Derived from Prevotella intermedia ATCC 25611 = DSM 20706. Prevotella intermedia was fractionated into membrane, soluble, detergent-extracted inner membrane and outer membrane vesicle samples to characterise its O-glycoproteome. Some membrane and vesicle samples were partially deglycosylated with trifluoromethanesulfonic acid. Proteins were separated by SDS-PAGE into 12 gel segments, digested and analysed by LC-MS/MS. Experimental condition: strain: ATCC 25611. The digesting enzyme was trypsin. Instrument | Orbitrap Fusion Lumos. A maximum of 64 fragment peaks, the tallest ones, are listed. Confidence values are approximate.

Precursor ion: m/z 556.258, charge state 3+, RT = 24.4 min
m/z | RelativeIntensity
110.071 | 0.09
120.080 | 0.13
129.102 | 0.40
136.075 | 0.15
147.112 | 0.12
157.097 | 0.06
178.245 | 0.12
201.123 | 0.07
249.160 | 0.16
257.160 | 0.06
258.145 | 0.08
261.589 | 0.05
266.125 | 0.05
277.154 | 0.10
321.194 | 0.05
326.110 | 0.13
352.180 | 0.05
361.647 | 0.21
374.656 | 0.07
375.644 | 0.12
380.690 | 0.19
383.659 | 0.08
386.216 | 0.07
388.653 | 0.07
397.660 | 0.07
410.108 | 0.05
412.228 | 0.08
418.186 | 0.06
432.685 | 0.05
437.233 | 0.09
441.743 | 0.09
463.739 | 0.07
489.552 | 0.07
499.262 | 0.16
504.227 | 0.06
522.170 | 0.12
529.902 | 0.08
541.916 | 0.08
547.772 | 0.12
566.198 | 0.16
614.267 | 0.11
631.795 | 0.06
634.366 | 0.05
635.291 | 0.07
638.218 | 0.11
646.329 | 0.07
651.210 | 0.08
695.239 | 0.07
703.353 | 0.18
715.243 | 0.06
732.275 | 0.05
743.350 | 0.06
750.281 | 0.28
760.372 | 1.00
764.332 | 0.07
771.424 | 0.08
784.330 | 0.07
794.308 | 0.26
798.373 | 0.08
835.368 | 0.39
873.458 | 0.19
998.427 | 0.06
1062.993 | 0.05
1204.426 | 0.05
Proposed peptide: GVTM(+15.99)HEVIGGFSHQK with an aluminium ion in place of three protons (+23.958 Da) (unlocalised) (prob. 0.90)
Precursor neutral mass: 1665.752 Da
Fragment annotation: 147.11 is y1, 412.23 is y3, 499.26 is y4, 646.33 is y5, 703.35 is y6, 352.18 is y6++, 760.37 is y7, 380.69 is y7++, 873.46 is y8, 437.23 is y8++, 631.80 is y11++, 504.23 is y13+++, 157.10 is b2, 258.15 is b3, 695.24 is b6, 794.31 is b7, 397.66 is b7++, 257.16 is y2-H2O, 743.35 is y7-NH3, 388.65 is b7-H2O++, 129.10 is a2, 201.12 is int(VT), 266.13 is int(HQ), 110.07 is imm(H), 120.08 is imm(F)